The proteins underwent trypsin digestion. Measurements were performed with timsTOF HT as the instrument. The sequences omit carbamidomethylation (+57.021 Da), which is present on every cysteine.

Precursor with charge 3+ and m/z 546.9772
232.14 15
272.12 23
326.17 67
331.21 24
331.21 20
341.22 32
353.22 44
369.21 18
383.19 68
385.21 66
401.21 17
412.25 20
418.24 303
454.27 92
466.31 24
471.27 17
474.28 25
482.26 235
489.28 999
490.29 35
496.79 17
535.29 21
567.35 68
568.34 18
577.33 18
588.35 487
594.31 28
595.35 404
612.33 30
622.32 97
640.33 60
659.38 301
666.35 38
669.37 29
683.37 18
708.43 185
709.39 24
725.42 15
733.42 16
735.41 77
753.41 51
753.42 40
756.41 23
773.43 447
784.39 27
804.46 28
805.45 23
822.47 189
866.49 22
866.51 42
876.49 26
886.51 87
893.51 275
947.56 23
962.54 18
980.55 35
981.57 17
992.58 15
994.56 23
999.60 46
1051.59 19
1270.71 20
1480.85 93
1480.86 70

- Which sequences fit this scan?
  GTPIDGVLINAVASVGR
Conf.: 99%
Alternatives: n/a

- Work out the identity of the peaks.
  232.14 y2, 326.17 int PID, 331.21 y3, 341.22 a4, 369.21 b4, 383.19 int PIDG, 385.21 int IDGV, 401.21 y4-NH3, 412.25 int LINA, 418.24 y4, 471.27 y5-H2O, 482.26 int PIDGV, 489.28 y5, 588.35 y6, 595.35 int PIDGVL, 622.32 b7-H2O, 640.33 b7, 659.38 y7, 725.42 a8, 735.41 b8-H2O, 753.42 b8, 756.41 y8-NH3, 773.43 y8, 866.49 b9, 886.51 y9, 962.54 b10-H2O, 980.55 b10, 999.60 y10, 1051.59 b11, 1270.71 y13, 1480.85 y15

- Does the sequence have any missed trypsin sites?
  Missed sites: 0.

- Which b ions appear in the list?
  b4, b7, b8, b9, b10 and b11.

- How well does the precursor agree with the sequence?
  Compared with the calculated m/z (546.9773), the error amounts to -0.2 ppm.